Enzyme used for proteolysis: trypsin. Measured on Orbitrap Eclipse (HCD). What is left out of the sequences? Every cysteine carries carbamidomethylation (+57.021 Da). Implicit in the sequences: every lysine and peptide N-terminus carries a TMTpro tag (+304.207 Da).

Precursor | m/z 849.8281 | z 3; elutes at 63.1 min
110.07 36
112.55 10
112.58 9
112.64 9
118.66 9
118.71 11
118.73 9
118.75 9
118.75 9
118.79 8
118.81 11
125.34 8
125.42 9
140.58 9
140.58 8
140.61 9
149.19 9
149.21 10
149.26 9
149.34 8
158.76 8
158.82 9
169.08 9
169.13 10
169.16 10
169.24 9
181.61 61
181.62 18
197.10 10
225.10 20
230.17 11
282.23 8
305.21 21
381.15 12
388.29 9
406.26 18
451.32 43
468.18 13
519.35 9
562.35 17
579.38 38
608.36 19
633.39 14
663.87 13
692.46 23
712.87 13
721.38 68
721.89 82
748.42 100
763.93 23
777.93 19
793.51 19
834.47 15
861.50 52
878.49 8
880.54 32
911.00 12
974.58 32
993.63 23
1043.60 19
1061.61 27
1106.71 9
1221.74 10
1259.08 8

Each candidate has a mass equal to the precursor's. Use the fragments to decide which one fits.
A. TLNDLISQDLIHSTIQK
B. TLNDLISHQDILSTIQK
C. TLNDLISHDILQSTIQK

Chosen: B (TLNDLISHQDILSTIQK).

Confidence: almost certain
Interpreted peaks:
110.07 imm. H
197.10 int(SH-CO)
225.10 int(SH)
305.21 tag ion
381.15 int(HQD)
406.26 b1
451.32 y1
468.18 int(SHQD)
519.35 b2
562.35 y2-NH3
579.38 y2
633.39 b3
663.87 b9²⁺
692.46 y3
712.87 b10-NH3²⁺
721.38 b10²⁺
721.89 b10²⁺+i
748.42 b4
777.93 b11²⁺
793.51 y4
834.47 b12²⁺
861.50 b5
880.54 y5
974.58 b6
993.63 y6
1043.60 b7-H2O
1061.61 b7
1106.71 y7
1221.74 y8